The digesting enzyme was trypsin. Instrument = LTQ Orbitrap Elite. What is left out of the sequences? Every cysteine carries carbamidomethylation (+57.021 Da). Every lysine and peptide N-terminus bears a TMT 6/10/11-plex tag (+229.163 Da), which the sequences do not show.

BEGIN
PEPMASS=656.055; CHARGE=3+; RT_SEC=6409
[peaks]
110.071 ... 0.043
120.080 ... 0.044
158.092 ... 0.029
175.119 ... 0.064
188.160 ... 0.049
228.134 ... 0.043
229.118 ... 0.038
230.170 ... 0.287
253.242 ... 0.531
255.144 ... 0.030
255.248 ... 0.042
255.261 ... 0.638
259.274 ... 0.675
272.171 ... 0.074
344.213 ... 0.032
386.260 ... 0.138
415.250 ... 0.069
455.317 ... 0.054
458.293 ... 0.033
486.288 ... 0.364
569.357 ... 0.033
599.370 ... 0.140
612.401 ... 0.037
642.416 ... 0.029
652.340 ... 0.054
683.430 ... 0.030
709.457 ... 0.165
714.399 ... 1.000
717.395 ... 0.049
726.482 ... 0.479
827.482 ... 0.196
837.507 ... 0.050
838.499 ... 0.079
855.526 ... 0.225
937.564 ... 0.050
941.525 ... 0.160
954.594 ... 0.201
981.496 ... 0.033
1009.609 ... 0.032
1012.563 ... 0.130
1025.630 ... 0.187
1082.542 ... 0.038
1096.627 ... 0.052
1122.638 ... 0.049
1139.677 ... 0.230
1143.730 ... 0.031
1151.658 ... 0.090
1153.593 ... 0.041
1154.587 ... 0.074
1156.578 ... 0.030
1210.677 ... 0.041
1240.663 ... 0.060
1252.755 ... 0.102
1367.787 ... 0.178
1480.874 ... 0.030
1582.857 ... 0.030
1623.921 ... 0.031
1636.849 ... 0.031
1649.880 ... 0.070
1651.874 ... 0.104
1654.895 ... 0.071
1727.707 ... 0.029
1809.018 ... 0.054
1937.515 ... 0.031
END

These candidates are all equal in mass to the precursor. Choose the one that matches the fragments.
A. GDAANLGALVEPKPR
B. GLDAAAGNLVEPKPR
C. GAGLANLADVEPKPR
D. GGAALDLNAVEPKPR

D fits best.

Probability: 99%
Ions assigned: y1-NH3 158.092, y1 175.119, internal-LN 228.134, internal-LD 229.118, intact tag 230.170, y2-NH3 255.144, y2 272.171, b2 344.213, b3 415.250, internal-PK 455.317, a4 458.293, b4 486.288, b5 599.370, y3-NH3 612.401, internal-VEPK 683.430, y4-NH3 709.457, b6 714.399, y4 726.482, b7 827.482, y5-H2O 837.507, y5-NH3 838.499, y5 855.526, y6-NH3 937.564, b8 941.525, y6 954.594, b9 1012.563, y7 1025.630, y8-NH3 1122.638, y8 1139.677, b11 1240.663, y9 1252.755, y10 1367.787, y11 1480.874